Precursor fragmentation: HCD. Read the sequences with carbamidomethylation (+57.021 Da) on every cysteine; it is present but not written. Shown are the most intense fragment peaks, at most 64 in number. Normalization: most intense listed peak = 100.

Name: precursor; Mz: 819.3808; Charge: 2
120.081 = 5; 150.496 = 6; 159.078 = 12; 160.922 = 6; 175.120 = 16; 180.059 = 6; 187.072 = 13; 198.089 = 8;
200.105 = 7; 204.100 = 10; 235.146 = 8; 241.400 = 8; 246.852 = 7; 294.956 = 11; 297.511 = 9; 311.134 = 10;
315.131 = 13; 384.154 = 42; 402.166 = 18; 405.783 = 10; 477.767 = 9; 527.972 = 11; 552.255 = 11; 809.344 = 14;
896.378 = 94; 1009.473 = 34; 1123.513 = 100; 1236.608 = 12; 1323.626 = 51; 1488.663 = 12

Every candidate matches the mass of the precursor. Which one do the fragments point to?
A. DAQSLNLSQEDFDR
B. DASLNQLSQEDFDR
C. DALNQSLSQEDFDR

A, namely DAQSLNLSQEDFDR.

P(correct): 99%
Assignments:
immonium F	120.081
a2	159.078
y1	175.120
b2	187.072
internal-AQ	200.105
b3	315.131
b4-H2O	384.154
b4	402.166
y4	552.255
y6	809.344
y7	896.378
y8	1009.473
y9	1123.513
y10	1236.608
y11	1323.626